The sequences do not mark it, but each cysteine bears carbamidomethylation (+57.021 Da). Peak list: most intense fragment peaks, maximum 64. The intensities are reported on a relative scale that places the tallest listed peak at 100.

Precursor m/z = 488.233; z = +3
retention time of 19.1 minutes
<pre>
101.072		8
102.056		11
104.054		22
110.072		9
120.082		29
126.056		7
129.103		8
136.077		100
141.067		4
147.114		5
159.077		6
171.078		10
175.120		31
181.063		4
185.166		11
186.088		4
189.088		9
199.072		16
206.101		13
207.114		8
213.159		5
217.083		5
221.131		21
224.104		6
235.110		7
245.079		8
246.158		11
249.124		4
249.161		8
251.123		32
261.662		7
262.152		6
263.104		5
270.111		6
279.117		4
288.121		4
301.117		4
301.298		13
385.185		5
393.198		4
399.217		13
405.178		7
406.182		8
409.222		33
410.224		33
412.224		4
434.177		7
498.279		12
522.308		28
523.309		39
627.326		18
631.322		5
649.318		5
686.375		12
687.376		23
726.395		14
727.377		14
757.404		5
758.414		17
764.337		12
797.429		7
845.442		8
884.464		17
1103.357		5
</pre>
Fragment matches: 175.120 -> y1, 262.152 -> y2, 399.217 -> y3, 498.279 -> y4, 627.326 -> y5, 726.395 -> y6, 797.429 -> y7, 884.464 -> y8, 279.117 -> b2, 251.123 -> a2, 301.117 -> internal DGQ, 101.072 -> immonium Q, 102.056 -> immonium E, 104.054 -> immonium M, 110.072 -> immonium H, 120.082 -> immonium F
Best candidate: MFDGQSAVEVHSR [0.99]
PTMs: none; Chemical formula: C61H95N19O21S; Matched intensity: 29%; Precursor neutral mass: 1461.677 Da; Order taken from the database: M1-F2, D3-Q5

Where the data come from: Sampled organism(s): Homo sapiens. Sample details: material: explant culture medium; clinical group: normal (Collins grade 0-1); treatment: mechanical injury + TNF-alpha/IL-6/sIL-6R; dose: 60% strain impact; 25 ng/mL TNF-alpha + 50 ng/mL IL-6 + 250 ng/mL sIL-6R; time: pooled medium days 3-21; medium: low-glucose phenol red-free DMEM. The peptides result from digestion with trypsin. Fragment spectra were generated by HCD and measured on Q Exactive HF-X.